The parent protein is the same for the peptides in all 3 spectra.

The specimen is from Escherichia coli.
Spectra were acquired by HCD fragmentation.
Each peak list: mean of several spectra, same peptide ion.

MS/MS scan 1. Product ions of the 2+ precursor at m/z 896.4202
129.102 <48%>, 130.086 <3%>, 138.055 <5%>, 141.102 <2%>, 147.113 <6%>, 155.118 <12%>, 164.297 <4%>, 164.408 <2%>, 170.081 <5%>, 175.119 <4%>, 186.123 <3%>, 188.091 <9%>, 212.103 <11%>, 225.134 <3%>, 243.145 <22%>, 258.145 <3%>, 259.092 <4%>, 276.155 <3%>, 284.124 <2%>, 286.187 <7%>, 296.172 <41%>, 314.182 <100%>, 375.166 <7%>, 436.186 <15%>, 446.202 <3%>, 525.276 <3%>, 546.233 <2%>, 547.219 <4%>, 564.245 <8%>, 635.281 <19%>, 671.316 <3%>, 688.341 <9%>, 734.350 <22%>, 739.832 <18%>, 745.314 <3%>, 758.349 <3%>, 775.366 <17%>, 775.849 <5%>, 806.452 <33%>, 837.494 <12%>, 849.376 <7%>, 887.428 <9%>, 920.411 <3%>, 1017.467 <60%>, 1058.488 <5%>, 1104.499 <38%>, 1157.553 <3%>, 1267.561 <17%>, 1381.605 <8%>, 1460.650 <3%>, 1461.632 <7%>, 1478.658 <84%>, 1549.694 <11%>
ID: GGKAPNYSPADVAQC(cam)EK
Confidence: 0.99
Assignments: 314.182 is b(4); 1478.658 is y(13); 1017.467 is y(9); 129.102 is y(1)-H2O; 296.172 is b(4)-H2O; 1104.499 is y(10); 734.350 is y(6); 243.145 is b(3); 635.281 is y(5); 739.832 is y(13)^2; 1267.561 is y(11); 775.366 is b(8); 436.186 is y(3); 212.103 is internal PN; 1549.694 is y(14); 688.341 is b(7); 1381.605 is y(12); 564.245 is y(4); 375.166 is internal PNY; 286.187 is a(4); 849.376 is y(7); 1461.632 is y(13)-NH3; 147.113 is y(1); 1058.488 is b(11); 547.219 is y(4)-NH3; 1157.553 is b(12); 186.123 is internal GK; 225.134 is b(3)-H2O; 525.276 is b(6); 758.349 is b(8)-NH3; 671.316 is b(7)-NH3; 1460.650 is y(13)-H2O; 920.411 is y(8); 276.155 is y(2); 130.086 is y(1)-NH3; 258.145 is y(2)-H2O; 446.202 is internal APNY; 546.233 is y(4)-H2O; 284.124 is internal PAD

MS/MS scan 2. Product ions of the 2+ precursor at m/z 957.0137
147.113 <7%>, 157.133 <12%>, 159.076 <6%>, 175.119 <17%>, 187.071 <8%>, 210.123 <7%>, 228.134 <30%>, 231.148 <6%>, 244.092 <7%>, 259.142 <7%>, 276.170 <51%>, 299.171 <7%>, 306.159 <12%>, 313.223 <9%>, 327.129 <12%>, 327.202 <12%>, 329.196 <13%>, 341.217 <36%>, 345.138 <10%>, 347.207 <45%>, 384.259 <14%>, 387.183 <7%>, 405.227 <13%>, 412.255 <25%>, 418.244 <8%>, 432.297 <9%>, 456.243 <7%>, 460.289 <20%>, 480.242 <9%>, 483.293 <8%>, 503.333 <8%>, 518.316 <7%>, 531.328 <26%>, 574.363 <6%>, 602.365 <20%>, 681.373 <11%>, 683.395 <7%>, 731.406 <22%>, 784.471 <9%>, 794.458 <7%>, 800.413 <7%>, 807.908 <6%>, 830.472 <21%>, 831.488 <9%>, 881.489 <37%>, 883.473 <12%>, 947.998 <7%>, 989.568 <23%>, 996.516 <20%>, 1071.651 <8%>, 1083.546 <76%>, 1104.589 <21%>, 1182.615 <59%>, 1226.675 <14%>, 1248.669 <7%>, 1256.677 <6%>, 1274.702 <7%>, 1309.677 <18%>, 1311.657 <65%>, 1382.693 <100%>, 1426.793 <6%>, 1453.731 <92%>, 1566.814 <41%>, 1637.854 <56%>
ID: FKALAAEVSDSLYLVMR
Confidence: 0.99
Assignments: 1382.693 is y(12); 1453.731 is y(13); 1083.546 is y(9); 1311.657 is y(11); 1182.615 is y(10); 1637.854 is y(15); 276.170 is b(2); 347.207 is b(3); 1566.814 is y(14); 881.489 is y(7); 531.328 is b(5); 731.406 is b(7); 830.472 is b(8); 460.289 is b(4); 602.365 is b(6); 996.516 is y(8); 175.119 is y(1); 384.259 is internal KALA; 329.196 is b(3)-H2O; 405.227 is y(3); 306.159 is y(2); 327.202 is internal ALAA; 883.473 is y(16)^2; 681.373 is y(5); 313.223 is internal KAL; 831.488 is b(8) iso1; 432.297 is a(4); 503.333 is a(5); 794.458 is y(6); 518.316 is y(4); 259.142 is b(2)-NH3; 387.183 is internal AEVS; 947.998 is precursor-H2O^2; 574.363 is a(6)

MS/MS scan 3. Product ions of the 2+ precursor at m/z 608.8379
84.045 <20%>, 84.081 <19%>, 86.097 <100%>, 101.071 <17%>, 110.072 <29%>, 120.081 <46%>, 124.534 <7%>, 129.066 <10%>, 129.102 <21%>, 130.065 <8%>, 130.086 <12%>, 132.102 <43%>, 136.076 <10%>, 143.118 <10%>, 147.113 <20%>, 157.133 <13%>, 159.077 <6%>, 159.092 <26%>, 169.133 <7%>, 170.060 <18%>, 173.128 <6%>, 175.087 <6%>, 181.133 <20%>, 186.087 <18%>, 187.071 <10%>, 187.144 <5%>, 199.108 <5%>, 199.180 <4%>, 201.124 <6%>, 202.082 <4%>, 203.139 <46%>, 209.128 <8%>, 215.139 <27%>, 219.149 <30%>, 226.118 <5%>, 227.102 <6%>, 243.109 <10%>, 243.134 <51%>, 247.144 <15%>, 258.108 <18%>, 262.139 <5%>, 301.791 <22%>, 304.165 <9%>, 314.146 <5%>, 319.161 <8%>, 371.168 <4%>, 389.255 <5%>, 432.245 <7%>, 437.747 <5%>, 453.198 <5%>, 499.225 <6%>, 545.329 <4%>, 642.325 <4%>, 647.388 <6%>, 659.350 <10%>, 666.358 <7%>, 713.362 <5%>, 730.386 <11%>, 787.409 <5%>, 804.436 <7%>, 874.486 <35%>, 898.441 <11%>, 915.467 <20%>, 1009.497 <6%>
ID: FVGINQAGQVAL
Confidence: 0.99
Assignments: 86.097 is immonium L/I; 120.081 is immonium F; 203.139 is y(2); 132.102 is y(1); 219.149 is a(2); 915.467 is b(9); 84.045 is immonium Q-NH3; 101.071 is immonium Q; 247.144 is b(2); 730.386 is b(7); 898.441 is b(9)-NH3; 659.350 is b(6); 304.165 is b(3); 787.409 is b(8); 314.146 is internal NQA; 713.362 is b(7)-NH3; 642.325 is b(6)-NH3; 371.168 is internal NQAG

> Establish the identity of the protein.
Phospho-2-dehydro-3-deoxyheptonate aldolase, Tyr-sensitive (aroF, P00888).

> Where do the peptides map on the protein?
FKALAAEVSDSLYLVMR (77-93), FVGINQAGQVAL (210-221), GGKAPNYSPADVAQCEK (236-252).

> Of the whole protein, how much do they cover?
46 out of 356 residues (13%).